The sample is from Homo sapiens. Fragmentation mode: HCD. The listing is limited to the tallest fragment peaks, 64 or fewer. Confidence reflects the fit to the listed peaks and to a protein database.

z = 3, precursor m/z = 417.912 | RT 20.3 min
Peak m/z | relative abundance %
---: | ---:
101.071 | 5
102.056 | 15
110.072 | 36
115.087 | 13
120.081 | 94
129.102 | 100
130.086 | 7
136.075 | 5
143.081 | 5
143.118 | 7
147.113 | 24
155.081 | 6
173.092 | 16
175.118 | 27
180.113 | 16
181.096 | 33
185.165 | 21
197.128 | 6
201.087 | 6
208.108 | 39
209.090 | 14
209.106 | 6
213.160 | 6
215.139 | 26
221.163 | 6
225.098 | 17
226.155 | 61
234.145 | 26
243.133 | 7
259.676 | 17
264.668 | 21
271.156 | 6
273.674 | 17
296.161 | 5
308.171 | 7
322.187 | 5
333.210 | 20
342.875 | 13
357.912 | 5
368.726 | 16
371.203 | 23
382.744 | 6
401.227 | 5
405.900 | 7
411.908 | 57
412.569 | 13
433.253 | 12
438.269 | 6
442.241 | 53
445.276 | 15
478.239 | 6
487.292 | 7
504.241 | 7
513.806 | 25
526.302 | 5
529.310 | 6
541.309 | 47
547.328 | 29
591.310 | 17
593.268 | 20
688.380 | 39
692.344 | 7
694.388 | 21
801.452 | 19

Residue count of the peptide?
Length: 11 residues.

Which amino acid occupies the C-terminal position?
Lysine, written K.

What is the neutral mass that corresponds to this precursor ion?
(m/z − 1.00728) × 3 = 1250.714 Da.

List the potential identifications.
QPPKIFVAHSK
Match probability: 99%

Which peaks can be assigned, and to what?
101.071 a1 | 110.072 H immonium | 120.081 F immonium | 129.102 y1-H2O | 130.086 y1-NH3 | 147.113 y1 | 208.108 b2-H2O | 209.090 b2-NH3 | 225.098 internal HS | 226.155 internal PK | 234.145 y2 | 271.156 y5 2+ | 273.674 b5-H2O 2+ | 308.171 internal VAH | 342.875 y9 3+ | 371.203 y3 | 401.227 y7 2+ | 411.908 precursor-H2O 3+ | 433.253 b4-H2O | 442.241 y4 | 513.806 y9 2+ | 541.309 y5 | 547.328 b5-NH3 | 688.380 y6 | 694.388 b6-NH3 | 801.452 y7